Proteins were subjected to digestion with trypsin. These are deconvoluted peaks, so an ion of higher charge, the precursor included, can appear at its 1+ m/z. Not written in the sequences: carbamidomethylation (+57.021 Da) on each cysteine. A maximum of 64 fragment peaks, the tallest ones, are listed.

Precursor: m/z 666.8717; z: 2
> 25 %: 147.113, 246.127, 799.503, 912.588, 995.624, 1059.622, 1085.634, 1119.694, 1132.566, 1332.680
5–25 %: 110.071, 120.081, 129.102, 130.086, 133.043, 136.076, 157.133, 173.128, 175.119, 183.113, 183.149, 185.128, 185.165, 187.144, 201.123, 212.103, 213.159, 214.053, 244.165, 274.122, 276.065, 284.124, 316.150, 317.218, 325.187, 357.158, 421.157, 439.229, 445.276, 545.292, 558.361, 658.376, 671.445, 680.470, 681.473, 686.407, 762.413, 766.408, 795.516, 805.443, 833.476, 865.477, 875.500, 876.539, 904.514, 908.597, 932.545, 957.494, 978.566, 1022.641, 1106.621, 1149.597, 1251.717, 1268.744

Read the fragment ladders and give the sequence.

Since the precursor at m/z 666.8717 has charge 2+, its neutral mass is 1331.729 Da.

y-ion ladder, read starting at the C-terminus, from H2O plus a proton (19.018):
y1 147.113: +128.095 = K
y3 317.218: +170.105 = a mass that would fit A + V, or G + L/I
y4 445.276: +128.058 = Q
y5 558.361: +113.085 = L/I
y6 671.445: +113.084 = L/I
y7 799.503: +128.058 = Q
y8 912.588: +113.085 = L/I
y9 1059.622: +147.034 = M(+15.99)
Taking the last y ion from MH+ leaves 273.11 = a mass that would fit C(+57.02) + L/I, or S + W

From the N-terminus, the b series, with one proton (1.007) as its origin:
b2 274.122: +273.115 = a mass that would fit C(+57.02) + L/I, or S + W
b3 421.157: +147.035 = M(+15.99)

These singly charged ions give only part of the sequence: [273.115]M[Oxidation]LQLLQ[170.105]K. Any L could be I.

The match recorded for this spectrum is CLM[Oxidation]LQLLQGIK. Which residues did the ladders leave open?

Gap 273.115 -> C[Carbamidomethyl]L (273.115)
Gap 170.105 -> GI (170.106)
Total: 1331.731 Da calculated, 1331.729 Da from the precursor.

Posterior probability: 99%
Peak identities:
y1-H2O 129.102
y1-NH3 130.086
a1 133.043
y1 147.113
a2 246.127
b2 274.122
y3 317.218
b3-CH4SO 357.158
b3 421.157
y4 445.276
y5 558.361
y6 671.445
y7 799.503
y8 912.588
y9-CH4SO 995.624
y9 1059.622